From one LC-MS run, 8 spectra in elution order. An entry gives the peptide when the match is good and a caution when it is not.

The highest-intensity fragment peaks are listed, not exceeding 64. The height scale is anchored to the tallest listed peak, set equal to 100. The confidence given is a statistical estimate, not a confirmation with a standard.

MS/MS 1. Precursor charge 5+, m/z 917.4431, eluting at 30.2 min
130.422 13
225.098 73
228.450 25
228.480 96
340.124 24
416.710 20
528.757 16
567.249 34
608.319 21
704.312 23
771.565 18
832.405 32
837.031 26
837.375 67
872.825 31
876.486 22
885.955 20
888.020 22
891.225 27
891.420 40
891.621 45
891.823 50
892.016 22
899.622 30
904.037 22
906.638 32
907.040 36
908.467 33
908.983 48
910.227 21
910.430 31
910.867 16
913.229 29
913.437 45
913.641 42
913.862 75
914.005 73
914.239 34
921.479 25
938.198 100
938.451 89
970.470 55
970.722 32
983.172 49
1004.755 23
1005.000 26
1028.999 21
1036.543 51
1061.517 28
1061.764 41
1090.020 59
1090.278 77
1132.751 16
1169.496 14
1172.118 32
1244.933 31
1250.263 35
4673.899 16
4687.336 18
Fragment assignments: 1036.543 (y17^2), 225.098 (b2 +SH), 340.124 (b3 +D), 567.249 (b6 +GAV), 704.312 (b7 +H), 832.405 (b8 +K), 416.710 (b8^2), 913.641 (parent-18^5)
Likeliest peptide: SHDGAVHKPYNCSHCGKSFSRPDHLNSHVRQVHSTERPFK with an M+1 precursor
P(correct): 0.55
Not ruled out: none in contention
Observed mass: 4582.179 Da (M+1 peak)

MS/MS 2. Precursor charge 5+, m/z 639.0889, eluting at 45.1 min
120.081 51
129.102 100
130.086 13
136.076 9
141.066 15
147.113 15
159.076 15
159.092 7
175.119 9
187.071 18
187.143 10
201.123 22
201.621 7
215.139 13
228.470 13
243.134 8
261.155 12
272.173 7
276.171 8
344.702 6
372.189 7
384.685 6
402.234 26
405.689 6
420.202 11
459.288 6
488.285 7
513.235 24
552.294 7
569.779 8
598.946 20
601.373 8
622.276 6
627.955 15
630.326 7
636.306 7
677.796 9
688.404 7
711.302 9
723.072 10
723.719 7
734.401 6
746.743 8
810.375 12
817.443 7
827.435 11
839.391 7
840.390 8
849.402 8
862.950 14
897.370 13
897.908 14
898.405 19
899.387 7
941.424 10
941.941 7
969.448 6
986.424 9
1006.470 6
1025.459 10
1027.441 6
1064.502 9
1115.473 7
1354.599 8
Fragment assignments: 147.113 (y1 +K), 459.288 (y4 +PKS), 810.375 (y7 +PSS(ph)), 405.689 (y7^2), 898.405 (y15^2), 1027.441 (y17^2 +EE), 552.294 (b5), 384.685 (b7^2 +SE), 839.391 (b8 +A), 420.202 (b8^2), 1025.459 (b10 +AD), 513.235 (b10^2), 569.779 (b11^2 +L), 129.102 (y1-18), 130.086 (y1-17), 849.402 (y15-98^2), 120.081 (immonium F)
Likeliest peptide: KTAHNSEAADLEESFNEHELEPSS(ph)PKSK
P(correct): 0.70
Not ruled out: KTAHNSEAADLEESFNEHELEPS(ph)SPKSK - 0.15
Localization is not certain.
Observed mass: 3190.408 Da

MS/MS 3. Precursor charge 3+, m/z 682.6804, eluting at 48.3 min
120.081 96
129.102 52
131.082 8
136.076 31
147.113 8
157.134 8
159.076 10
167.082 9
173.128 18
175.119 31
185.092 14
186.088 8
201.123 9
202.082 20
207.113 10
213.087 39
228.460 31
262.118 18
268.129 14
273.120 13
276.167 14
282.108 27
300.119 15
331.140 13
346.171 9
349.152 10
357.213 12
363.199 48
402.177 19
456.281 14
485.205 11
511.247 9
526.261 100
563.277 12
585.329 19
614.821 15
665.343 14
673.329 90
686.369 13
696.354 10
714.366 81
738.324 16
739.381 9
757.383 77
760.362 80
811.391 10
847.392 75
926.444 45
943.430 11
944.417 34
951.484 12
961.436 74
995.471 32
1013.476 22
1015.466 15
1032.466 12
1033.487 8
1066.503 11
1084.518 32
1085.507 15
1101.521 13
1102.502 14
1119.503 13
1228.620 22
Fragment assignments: 147.113 (y1 +K), 131.082 (y2^2 +N), 563.277 (y6), 1228.620 (y12), 614.821 (y12^2), 665.343 (y13^2 +T), 757.383 (y15^2 +PS), 262.118 (b2 +FN), 349.152 (b3 +S), 129.102 (y1-18), 331.140 (b3-18), 402.177 (b4-18), 120.081 (immonium F)
Likeliest peptide: FNSAIPSTPSIRPN(deam)GTSGNK
P(correct): 0.80
Not ruled out: none in contention
Observed mass: 2045.019 Da

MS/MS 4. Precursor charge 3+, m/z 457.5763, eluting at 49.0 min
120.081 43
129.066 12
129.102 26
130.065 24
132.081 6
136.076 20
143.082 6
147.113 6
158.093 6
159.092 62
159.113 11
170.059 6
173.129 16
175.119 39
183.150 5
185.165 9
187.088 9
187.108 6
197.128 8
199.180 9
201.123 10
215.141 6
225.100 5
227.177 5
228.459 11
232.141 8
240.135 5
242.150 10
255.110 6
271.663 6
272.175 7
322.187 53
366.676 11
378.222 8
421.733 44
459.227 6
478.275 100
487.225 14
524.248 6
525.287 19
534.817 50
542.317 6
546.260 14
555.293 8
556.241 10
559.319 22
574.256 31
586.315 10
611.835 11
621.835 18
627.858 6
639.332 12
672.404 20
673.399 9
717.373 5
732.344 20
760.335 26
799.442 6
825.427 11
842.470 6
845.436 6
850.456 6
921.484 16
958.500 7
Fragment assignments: 175.119 (y1 +R), 322.187 (y2 +F), 524.248 (y4 +SD), 958.500 (y8), 586.315 (y10^2 +GR), 621.835 (y11^2 +A), 129.066 (b2 +GA), 158.093 (y1-17), 717.373 (b8-17), 120.081 (immonium F)
Likeliest peptide: GAAGRPLE(-h2o)LSDFR
P(correct): 0.80
Not ruled out: none in contention
Observed mass: 1369.707 Da

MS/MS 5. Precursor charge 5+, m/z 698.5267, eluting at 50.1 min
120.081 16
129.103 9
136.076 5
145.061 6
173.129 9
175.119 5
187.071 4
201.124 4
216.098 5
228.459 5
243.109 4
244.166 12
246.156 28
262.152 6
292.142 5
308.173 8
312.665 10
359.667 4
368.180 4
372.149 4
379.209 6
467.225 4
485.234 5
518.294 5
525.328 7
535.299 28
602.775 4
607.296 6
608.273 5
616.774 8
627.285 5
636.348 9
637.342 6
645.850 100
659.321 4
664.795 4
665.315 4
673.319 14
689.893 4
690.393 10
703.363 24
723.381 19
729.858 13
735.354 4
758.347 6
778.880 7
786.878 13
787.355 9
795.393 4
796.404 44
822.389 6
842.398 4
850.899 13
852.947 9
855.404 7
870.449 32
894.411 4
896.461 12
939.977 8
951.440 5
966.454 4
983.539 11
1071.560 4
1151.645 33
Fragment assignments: 244.166 (y2 +PK), 535.299 (y5 +PGH), 636.348 (y6 +T), 723.381 (y7 +S), 870.449 (y8 +F), 983.539 (y9 +I), 665.315 (y12^2 +DCQ), 758.347 (y14^2 +GE), 308.173 (b3 +LGH), 379.209 (b4 +A), 607.296 (b7 +GGN), 735.354 (b8 +Q), 368.180 (b8^2), 822.389 (b9 +S), 616.774 (b13^2), 673.319 (b14^2 +L), 729.858 (b15^2 +L), 786.878 (b16^2 +N), 850.899 (b17^2 +Q), 951.440 (b20^2 +SGG), 129.103 (y1-18), 359.667 (b8-17^2), 664.795 (b14-17^2), 842.398 (b17-17^2), 243.109 (GGAG internal), 292.142 (PGH internal), 120.081 (immonium F)
Likeliest peptide: LGHAGGNQSDASHLLNQSGGAGEDCQIFSTPGHPK with an M+1 precursor
P(correct): 0.98
Not ruled out: none in contention
Calculated mass: 3486.5971 Da
Observed mass: 3487.597 Da (M+1 peak)
Stretches of unproven order: L1-H3, G5-N7, D10-H13, S18-G20, G22-E23, D24-Q26, P31-H33, P34-K35

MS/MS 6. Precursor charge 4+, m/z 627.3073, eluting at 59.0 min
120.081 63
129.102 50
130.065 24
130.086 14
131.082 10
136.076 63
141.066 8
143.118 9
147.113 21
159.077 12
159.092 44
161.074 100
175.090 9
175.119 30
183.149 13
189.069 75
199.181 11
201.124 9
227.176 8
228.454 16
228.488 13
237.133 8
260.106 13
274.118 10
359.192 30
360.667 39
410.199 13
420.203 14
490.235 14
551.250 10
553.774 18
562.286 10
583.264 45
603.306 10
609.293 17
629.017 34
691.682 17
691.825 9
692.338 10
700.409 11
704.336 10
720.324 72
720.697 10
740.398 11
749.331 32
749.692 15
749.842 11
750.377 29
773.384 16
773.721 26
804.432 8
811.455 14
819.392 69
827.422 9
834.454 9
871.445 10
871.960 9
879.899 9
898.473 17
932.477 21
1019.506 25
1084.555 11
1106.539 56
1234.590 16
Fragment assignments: 175.119 (y1 +R), 420.203 (y3 +MN), 583.264 (y4 +Y), 720.324 (y5 +H), 360.667 (y5^2), 819.392 (y6 +V), 410.199 (y6^2), 932.477 (y7 +I), 1019.506 (y8 +S), 1106.539 (y9 +S), 553.774 (y9^2), 1234.590 (y10 +Q), 691.682 (y18^3), 720.697 (y19^3 +S), 773.384 (y21^3 +AS), 189.069 (b2 +GM), 260.106 (b3 +A), 609.293 (y10-17^2), 161.074 (a2), 131.082 (AS-28 internal), 141.066 (AS-18 internal), 159.077 (AS internal), 201.124 (IS internal), 237.133 (VH internal), 274.118 (SW internal), 136.076 (immonium Y), 159.092 (immonium W), 773.721 (y21^3 iso1)
Likeliest peptide: GMASSPGR(me2)GGISWQSSIVHYMNR
P(correct): 0.75
Not ruled out: none in contention
Observed mass: 2505.200 Da

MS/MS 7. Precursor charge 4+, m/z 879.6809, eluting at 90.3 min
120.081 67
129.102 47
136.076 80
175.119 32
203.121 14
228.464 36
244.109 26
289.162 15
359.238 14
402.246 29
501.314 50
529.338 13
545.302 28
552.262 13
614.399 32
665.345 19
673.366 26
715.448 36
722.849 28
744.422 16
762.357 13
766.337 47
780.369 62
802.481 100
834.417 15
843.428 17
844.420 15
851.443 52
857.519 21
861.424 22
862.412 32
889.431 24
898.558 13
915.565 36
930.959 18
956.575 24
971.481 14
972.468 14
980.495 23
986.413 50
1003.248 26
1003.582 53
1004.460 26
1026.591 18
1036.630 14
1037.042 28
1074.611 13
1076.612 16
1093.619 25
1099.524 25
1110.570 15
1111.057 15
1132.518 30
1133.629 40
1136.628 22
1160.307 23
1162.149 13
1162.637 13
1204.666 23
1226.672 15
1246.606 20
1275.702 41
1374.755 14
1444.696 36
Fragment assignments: 175.119 (y1 +R), 359.238 (y3 +IA), 545.302 (y5 +AD), 673.366 (y6 +Q), 889.431 (y8 +SE), 1004.460 (y9 +D), 1132.518 (y11 +GA), 930.959 (b16^2), 980.495 (b17^2 +V), 1037.042 (b18^2 +I), 1110.570 (b19^2 +F), 766.337 (b6-18), 971.481 (b17-18^2), 120.081 (immonium F), 136.076 (immonium Y)
Likeliest peptide: SYEEFKADAQLLLHNTVIFYGADSEQADIAR with an M+1 precursor
P(correct): 0.90
Not ruled out: none in contention
Calculated mass: 3513.7052 Da
Observed mass: 3514.694 Da (M+1 peak)
Stretches of unproven order: S1-T16, G21-A22, S24-E25, A27-D28, I29-A30

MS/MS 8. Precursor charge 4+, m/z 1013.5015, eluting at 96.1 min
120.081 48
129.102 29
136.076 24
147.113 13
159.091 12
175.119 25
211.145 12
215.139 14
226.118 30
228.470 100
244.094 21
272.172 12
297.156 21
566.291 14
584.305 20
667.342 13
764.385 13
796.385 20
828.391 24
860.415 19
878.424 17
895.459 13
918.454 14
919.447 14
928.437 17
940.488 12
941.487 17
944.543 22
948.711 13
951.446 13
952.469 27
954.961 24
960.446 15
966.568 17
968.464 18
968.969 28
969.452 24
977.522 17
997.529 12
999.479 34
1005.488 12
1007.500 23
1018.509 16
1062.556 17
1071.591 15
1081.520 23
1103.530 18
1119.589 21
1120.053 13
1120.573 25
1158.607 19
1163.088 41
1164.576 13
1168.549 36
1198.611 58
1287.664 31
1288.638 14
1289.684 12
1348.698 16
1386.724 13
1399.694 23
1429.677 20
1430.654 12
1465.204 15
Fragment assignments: 175.119 (y1 +R), 997.529 (y17^2), 1119.589 (y19^2 +DE), 1163.088 (y20^2 +S), 1198.611 (y21^2 +A), 1399.694 (y25^2), 1465.204 (y26^2 +M), 215.139 (b2 +TI), 860.415 (b8), 1007.500 (b9 +F), 1120.573 (b10 +I), 1103.530 (b10-17), 120.081 (immonium F)
Likeliest peptide: TIDCKDAIFIMTSN(deam)VASDEIAQHALQLRQEALEMSR with an M+2 precursor
P(correct): 0.65
Not ruled out: TIDCKDAIFIMTSNVASDEIAQHALQLRQ(deam)EALEMSR with an M+2 precursor - 0.05; TIDCKDAIFIMTSNVASDEIAQHALQ(deam)LRQEALEMSR with an M+2 precursor - 0.05; TIDCKDAIFIMTSNVASDEIAQ(deam)HALQLRQEALEMSR with an M+2 precursor - 0.05
Observed mass: 4049.977 Da (M+2 peak)

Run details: The sample is from Homo sapiens. Pull-down of endogenously NeonGreen-tagged DNA polymerase theta (Polθ) from nuclear extracts of HEK-293T knock-in cells to identify its binding partners, compared with the same beads incubated in extracts of untagged parental HEK cells. The study addresses how Polθ repairs DNA double-strand breaks in mitosis and interacts with homologous recombination proteins; three independent experiments were analysed. Sample conditions: strain: HEK-293T; material: nuclear extract; extract: mNeonGreen-Trap immunoprecipitation. For digestion, trypsin was used. Recorded with HCD fragmentation (instrument: Orbitrap Exploris 480).